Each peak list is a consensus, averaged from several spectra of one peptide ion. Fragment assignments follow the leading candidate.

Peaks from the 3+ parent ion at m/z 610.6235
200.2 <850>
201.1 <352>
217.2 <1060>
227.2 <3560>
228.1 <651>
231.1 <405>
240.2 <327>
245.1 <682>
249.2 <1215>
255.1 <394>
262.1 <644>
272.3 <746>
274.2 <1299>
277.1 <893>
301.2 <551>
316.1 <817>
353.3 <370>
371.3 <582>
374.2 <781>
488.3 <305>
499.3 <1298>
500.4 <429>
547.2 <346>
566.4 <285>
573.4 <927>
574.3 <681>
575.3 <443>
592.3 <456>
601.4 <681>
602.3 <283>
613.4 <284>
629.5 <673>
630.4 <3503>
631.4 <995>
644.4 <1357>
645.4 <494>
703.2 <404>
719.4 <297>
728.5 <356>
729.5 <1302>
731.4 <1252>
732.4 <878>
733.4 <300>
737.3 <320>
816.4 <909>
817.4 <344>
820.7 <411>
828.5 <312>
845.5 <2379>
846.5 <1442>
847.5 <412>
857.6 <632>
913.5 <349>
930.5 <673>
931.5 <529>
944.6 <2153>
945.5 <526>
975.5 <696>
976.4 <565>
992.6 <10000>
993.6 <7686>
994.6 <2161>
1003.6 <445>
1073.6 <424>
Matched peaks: 272.3 = y(2) +PR | 371.3 = y(3) +V | 499.3 = y(4) +Q | 630.4 = y(5) +M | 729.5 = y(6) +V | 816.4 = y(7) +S | 930.5 = y(8) +N | 245.1 = b(2) +LM | 737.3 = b(6) | 828.5 = b(14)++ | 353.3 = y(3)-H2O | 913.5 = y(8)-NH3 | 227.2 = b(2)-H2O | 719.4 = b(6)-H2O | 217.2 = a(2) | 500.4 = y(4) iso1 | 631.4 = y(5) iso1 | 817.4 = y(7) iso1
Candidate: LMTEFN[Deamidated]YNSVMQVPR - 95%
Explained intensity: 26% | Cleavages seen: 10 of 14 | Protein match: Large ribosomal subunit protein uL5 (rplE, P62399) | Location: 16-30

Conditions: Sample: Escherichia coli. Fragmentation was done with HCD. Fragments were measured at unit resolution, so match them within 0.5 m/z.